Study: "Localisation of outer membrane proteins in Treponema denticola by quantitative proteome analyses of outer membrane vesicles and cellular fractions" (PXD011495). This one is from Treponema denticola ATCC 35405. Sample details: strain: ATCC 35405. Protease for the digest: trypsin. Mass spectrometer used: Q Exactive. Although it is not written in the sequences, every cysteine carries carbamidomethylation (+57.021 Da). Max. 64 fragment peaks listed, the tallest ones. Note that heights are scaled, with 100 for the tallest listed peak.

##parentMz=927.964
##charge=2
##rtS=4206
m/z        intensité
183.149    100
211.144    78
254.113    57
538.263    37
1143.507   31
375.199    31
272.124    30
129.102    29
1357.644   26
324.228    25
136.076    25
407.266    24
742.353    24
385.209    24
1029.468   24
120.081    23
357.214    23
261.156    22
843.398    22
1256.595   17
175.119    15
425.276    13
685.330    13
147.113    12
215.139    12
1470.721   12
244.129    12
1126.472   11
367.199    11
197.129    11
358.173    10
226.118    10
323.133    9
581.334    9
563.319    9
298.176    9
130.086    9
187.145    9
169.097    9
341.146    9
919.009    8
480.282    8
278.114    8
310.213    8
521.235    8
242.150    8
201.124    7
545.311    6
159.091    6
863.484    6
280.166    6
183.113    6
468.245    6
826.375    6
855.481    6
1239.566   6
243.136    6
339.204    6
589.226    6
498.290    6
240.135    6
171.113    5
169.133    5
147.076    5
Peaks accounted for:
y1 +K: 147.113
y2 +N: 261.156
y3 +N: 375.199
y4 +Y: 538.263
y5 +F: 685.330
y6 +G: 742.353
y7 +T: 843.398
y9 +GE: 1029.468
y10 +N: 1143.507
y11 +L: 1256.595
y12 +T: 1357.644
y13 +L: 1470.721
b3 +SSP: 272.124
b4 +I: 385.209
b5 +L: 498.290
y1-H2O: 129.102
y1-NH3: 130.086
y3-NH3: 358.173
y4-NH3: 521.235
y7-NH3: 826.375
y10-NH3: 1126.472
y11-NH3: 1239.566
b3-H2O: 254.113
b4-H2O: 367.199
b5-H2O: 480.282
b6-H2O: 581.334
a2: 147.076
a3: 244.129
a4: 357.214
internal-PI-CO: 183.149
internal-LT-CO: 187.145
internal-LT-H2O: 197.129
internal-PI: 211.144
internal-LT: 215.139
internal-YN: 278.114
internal-SPI-H2O: 280.166
internal-SPI: 298.176
internal-PIL: 324.228
internal-PILT: 425.276
immonium F: 120.081
immonium Y: 136.076
Best match: SSPILTLNGETGFYNNK (confidence 99%)
Formula: C82H127N21O28
Bond coverage: 13 of 16
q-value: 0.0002
Protein: Methyl-accepting transducer domain-containing protein (TDE_2585, Q73K32)
Position in protein: 63-79
Protein's organism: Treponema denticola
Order not fixed by the main ion series: S1-P3, G9-E10